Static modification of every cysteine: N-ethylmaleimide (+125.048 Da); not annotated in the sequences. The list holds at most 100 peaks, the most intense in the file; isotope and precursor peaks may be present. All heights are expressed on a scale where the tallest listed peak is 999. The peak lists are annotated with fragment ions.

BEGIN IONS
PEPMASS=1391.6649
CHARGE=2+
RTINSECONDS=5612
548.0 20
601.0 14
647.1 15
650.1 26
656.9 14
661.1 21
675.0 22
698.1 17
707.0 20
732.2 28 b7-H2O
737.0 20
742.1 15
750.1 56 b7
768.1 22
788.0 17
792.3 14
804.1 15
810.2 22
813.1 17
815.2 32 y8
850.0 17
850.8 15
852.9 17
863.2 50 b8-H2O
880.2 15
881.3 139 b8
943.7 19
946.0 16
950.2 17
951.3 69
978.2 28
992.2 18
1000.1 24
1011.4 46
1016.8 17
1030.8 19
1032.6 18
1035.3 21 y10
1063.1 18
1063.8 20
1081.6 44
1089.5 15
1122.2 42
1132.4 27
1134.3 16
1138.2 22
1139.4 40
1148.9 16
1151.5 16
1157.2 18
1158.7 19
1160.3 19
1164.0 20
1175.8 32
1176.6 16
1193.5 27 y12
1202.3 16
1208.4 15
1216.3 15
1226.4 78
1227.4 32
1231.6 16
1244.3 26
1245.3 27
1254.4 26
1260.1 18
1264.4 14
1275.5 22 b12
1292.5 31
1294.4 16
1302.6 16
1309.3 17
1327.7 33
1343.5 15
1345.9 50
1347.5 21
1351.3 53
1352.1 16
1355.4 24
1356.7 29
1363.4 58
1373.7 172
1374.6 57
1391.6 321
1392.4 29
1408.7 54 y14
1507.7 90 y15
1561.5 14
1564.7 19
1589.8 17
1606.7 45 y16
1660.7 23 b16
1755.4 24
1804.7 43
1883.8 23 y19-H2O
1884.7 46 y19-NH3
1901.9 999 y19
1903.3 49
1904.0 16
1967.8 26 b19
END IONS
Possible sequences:
#1 ASGYEEIMPPTVVNTASGYGTGQLPDK (prob. 99%)
Molecular formula: C121H188N30O43S
Intensity explained: 40%
Bonds covered: 9 of 26
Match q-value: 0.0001

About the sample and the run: Proteins were subjected to digestion with trypsin. These are CID spectra acquired on Orbitrap Fusion Lumos. Low-resolution MS/MS; allow 0.5 m/z on fragment masses.